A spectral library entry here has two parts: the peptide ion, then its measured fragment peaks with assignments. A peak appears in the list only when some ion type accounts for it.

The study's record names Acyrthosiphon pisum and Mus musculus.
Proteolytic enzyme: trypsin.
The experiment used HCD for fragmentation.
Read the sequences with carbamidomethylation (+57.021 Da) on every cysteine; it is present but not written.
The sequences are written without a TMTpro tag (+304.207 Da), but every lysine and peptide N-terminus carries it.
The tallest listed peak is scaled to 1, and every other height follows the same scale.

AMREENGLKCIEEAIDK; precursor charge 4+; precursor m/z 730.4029
#1 305.215 (0.201) "whole tag"
#2 451.320 (0.779) "y1"
#3 566.347 (1.000) "y2"
#4 599.992 (0.146) "b10+++"
#5 637.686 (0.090) "b11+++"
#6 679.431 (0.523) "y3"
#7 680.701 (0.235) "b12+++"
#8 723.715 (0.534) "b13+++"
#9 725.900 (0.090) "parent-H2O++++"
#10 726.150 (0.167) "parent-NH3++++"
#11 726.399 (0.095) "parent-NH3++++ isotope"
#12 747.393 (0.506) "b14+++"
#13 750.468 (0.487) "y4"
#14 785.088 (0.156) "b15+++"
#15 823.431 (0.243) "b16+++"
#16 879.513 (0.306) "y5"
#17 1008.558 (0.265) "y6"
#18 1020.551 (0.111) "b12++"
#19 1085.068 (0.216) "b13++"
#20 1120.588 (0.200) "b14++"
#21 1177.633 (0.132) "a8"
#22 1205.629 (0.116) "b8"
#23 1234.644 (0.118) "b16++"
#24 1281.666 (0.109) "y8"
Est. probability: 99%